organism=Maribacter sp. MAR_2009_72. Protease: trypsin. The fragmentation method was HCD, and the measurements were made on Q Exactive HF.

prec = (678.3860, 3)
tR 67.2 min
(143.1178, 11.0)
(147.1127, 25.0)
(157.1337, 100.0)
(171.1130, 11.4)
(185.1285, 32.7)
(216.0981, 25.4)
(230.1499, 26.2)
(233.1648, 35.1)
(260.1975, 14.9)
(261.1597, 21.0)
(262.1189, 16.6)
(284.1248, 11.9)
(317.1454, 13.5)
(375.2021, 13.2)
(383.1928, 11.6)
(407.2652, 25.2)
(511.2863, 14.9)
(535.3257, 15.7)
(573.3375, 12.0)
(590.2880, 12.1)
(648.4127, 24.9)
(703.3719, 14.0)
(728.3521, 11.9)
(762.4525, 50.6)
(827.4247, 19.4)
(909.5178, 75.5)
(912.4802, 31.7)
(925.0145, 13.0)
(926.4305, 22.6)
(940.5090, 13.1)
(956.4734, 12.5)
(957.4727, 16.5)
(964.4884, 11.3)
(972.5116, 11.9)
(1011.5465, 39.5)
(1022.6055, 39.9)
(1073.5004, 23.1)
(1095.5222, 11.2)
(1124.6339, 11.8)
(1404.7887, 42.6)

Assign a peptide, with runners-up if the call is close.
AISQTKPDAVLFNLQFLK
Match probability: 99%
Other possibilities: n/a

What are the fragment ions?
{"y1": 147.1127, "y2": 260.1975, "y3": 407.2652, "y4": 535.3257, "y5": 648.4127, "y6": 762.4525, "y7": 909.5178, "y8": 1022.6055, "y12": 1404.7887, "y16²⁺": 925.0145, "b2": 185.1285, "b9": 912.4802, "b10": 1011.5465, "b11": 1124.6339, "b4-NH3": 383.1928, "a2": 157.1337, "int. AV-CO": 143.1178, "int. AV": 171.1130, "int. SQ": 216.0981, "int. TK": 230.1499, "int. LF-CO": 233.1648, "int. LF": 261.1597, "int. FN": 262.1189, "int. PDA": 284.1248, "int. SQT": 317.1454, "int. LFN": 375.2021}

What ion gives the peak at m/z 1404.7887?
That's y12 at m/z 1404.7887, in other words the last 12 residues (PDAVLFNLQFLK), charge 1+.

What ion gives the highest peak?
m/z 157.1337 is due to a2, that is, the first 2 residues (AI), charge 1+, minus CO.

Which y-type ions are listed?
y1, y2, y3, y4, y5, y6, y7, y8, y12 and y16.

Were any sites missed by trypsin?
None.